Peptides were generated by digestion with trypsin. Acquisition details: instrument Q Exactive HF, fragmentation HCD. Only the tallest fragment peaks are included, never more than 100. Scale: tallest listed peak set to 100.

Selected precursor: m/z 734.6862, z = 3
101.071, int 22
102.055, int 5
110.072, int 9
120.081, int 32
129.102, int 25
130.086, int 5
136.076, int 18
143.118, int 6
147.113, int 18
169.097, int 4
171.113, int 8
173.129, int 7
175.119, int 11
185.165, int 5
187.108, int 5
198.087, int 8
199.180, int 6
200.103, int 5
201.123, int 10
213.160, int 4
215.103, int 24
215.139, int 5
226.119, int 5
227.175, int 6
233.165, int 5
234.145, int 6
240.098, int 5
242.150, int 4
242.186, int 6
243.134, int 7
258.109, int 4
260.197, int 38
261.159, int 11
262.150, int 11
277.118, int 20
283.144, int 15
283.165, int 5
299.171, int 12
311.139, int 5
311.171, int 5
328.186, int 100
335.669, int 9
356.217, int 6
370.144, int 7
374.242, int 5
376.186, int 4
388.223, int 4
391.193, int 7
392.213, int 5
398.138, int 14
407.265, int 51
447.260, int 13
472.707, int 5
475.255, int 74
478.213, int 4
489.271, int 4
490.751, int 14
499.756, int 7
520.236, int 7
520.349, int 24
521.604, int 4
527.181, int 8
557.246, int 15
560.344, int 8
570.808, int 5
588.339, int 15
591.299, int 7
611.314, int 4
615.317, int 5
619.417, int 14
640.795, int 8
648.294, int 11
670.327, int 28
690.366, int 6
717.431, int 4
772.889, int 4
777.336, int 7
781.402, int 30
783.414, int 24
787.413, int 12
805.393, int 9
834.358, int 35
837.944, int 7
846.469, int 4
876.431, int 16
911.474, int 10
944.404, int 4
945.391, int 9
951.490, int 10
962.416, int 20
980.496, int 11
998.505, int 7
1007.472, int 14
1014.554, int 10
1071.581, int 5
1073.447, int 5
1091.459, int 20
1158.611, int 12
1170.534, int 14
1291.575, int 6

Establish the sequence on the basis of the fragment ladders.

The precursor ion at m/z 734.6862 carries charge 3+, so its neutral mass is 2201.037 Da.

y ions read from the C-terminal end; the starting point is water plus a proton (19.018):
y1 175.119: +156.101 = R
y2 262.150: +87.031 = S
y3 391.193: +129.043 = E
y4 520.236: +129.043 = E
y5 648.294: +128.058 = Q
y6 777.336: +129.042 = E
y7 834.358: +57.022 = G
y8 962.416: +128.058 = Q
y9 1091.459: +129.043 = E
y11 1291.575: +200.116 = a gap (could be L/I + S, or T + V, in either order)
Step from the final y ion to the whole peptide (MH+): 910.47 = a gap, left open

b ladder, starting at 1.007 for a proton, read from the N-terminus:
b? 557.246: +556.239 = a gap, left open
b? 670.327: +113.081 = L/I
b? 783.414: +113.087 = L/I
b? 911.474: +128.060 = Q
b? 998.505: +87.031 = S

Joining the ladders at b 998.505 and y 1091.459: 113.09 = L/I

These singly charged ions give only part of the sequence: [gap 556.239]LLQSLEQGEQEESR. Read L as L or I.

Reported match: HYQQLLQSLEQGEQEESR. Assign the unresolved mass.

The gap of 556.239 is HYQQ, calculated 556.239.
Calculated mass 2201.035 Da; observed 2201.037 Da.

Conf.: 99%
Labelled peaks: 101.071 is Q immonium; 102.055 is E immonium; 110.072 is H immonium; 136.076 is Y immonium; 175.119 is y1; 262.150 is y2; 335.669 is b5++; 391.193 is y3; 392.213 is b6++; 472.707 is y8-H2O++; 490.751 is b8-H2O++; 499.756 is b8++; 520.236 is y4; 557.246 is b4; 648.294 is y5; 670.327 is b5; 777.336 is y6; 783.414 is b6; 834.358 is y7; 911.474 is b7; 944.404 is y8-H2O; 945.391 is y8-NH3; 962.416 is y8; 980.496 is b8-H2O; 998.505 is b8; 1073.447 is y9-H2O; 1091.459 is y9; 1291.575 is y11